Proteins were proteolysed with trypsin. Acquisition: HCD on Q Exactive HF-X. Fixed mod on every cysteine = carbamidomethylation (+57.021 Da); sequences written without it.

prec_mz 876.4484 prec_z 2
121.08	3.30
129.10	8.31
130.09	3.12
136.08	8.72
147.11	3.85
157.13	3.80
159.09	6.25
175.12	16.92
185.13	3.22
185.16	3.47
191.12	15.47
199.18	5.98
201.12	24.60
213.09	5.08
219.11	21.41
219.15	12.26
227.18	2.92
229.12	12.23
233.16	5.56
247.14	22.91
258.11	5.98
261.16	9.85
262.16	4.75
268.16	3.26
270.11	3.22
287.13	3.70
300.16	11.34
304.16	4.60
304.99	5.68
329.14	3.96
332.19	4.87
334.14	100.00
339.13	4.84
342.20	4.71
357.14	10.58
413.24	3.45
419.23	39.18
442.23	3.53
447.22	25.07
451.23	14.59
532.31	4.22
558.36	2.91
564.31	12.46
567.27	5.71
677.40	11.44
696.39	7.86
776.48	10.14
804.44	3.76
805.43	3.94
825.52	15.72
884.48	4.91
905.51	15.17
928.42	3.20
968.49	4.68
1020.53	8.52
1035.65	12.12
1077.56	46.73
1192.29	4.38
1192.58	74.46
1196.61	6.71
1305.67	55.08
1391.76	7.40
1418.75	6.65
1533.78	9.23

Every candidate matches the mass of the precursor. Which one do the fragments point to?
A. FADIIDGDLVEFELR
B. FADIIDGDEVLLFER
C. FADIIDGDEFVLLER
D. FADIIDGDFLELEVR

Answer: B

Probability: 0.99
What each peak is:
* 175.12 = y1
* 191.12 = a2
* 199.18 = II-CO internal
* 201.12 = DI-CO internal
* 219.11 = b2
* 227.18 = II internal
* 229.12 = DI internal
* 233.16 = LF-CO internal
* 261.16 = LF internal
* 287.13 = y2-NH3
* 300.16 = ADI internal
* 304.16 = y2
* 334.14 = b3
* 342.20 = DII internal
* 413.24 = ADII internal
* 419.23 = a4
* 447.22 = b4
* 451.23 = y3
* 564.31 = y4
* 677.40 = y5
* 905.51 = y7
* 1020.53 = y8
* 1077.56 = y9
* 1192.58 = y10
* 1305.67 = y11
* 1418.75 = y12
* 1533.78 = y13